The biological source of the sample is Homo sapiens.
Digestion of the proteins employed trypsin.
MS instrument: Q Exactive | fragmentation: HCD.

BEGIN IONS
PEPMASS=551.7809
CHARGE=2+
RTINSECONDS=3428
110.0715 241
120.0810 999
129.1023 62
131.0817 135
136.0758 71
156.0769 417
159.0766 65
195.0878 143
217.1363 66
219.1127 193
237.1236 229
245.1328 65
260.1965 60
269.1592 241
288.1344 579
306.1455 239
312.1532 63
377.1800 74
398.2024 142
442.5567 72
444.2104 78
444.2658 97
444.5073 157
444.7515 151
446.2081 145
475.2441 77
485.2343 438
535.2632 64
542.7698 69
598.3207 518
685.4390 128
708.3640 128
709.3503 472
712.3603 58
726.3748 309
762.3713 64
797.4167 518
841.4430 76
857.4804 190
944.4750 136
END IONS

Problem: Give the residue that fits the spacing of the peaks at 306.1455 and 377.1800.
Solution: Peak-to-peak difference 71.0345; matches alanine (A), residue mass 71.0371.

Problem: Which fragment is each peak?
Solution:
120.0810,immonium F
288.1344,b3-H2O
598.3207,y5
797.4167,y7
709.3503,y6-NH3
485.2343,y4
156.0769,y1
726.3748,y6
110.0715,immonium H
269.1592,y2
306.1455,b3
219.1127,internal FA
398.2024,y3
944.4750,y8
131.0817,a2
708.3640,y6-H2O
377.1800,b4
542.7698,p-H2O^2
159.0766,b2

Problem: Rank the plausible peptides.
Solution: {"GTFAQLSELH": 0.99}

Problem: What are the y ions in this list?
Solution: y1, y2, y3, y4, y5, y6, y7 and y8.

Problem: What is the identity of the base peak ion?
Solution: The ion observed at m/z 120.0810 is immonium F. It represents the immonium ion of phenylalanine.

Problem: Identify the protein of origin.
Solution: Hemoglobin subunit gamma-2 (HBG2, P69892), residues 84 to 93 (shared; other genes: 1).

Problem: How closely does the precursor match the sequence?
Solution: The deviation from the calculated m/z of 551.7800 is +1.6 ppm.